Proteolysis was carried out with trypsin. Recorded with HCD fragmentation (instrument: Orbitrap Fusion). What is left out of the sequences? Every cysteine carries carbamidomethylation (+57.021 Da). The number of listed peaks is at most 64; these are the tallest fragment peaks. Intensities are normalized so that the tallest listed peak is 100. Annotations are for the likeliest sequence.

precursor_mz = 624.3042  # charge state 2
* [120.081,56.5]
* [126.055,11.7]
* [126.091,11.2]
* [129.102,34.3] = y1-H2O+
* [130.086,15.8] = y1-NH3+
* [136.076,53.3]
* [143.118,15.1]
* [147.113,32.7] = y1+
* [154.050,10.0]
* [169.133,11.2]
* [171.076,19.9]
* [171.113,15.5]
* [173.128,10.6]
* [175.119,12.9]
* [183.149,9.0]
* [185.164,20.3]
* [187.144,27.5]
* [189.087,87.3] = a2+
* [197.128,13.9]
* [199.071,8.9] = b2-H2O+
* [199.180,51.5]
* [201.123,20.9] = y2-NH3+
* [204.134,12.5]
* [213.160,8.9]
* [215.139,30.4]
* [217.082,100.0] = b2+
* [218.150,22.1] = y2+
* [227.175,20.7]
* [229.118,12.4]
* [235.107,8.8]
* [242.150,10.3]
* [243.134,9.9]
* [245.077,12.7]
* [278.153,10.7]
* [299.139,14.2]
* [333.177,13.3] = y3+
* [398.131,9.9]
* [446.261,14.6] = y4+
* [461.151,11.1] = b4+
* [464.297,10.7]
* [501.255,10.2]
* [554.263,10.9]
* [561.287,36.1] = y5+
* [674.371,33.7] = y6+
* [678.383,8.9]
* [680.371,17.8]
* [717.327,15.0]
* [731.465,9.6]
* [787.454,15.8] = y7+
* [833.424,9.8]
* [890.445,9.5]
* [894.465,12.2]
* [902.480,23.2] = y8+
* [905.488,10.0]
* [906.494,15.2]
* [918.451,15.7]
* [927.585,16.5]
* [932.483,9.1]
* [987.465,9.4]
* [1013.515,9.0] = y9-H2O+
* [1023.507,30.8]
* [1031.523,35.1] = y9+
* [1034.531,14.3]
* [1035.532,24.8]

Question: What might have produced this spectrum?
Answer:
1. SEEDLIDLDAK, probability 99%

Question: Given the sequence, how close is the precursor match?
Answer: The calculated m/z is 624.3037, so the error is +0.8 ppm.

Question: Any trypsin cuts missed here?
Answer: No missed sites.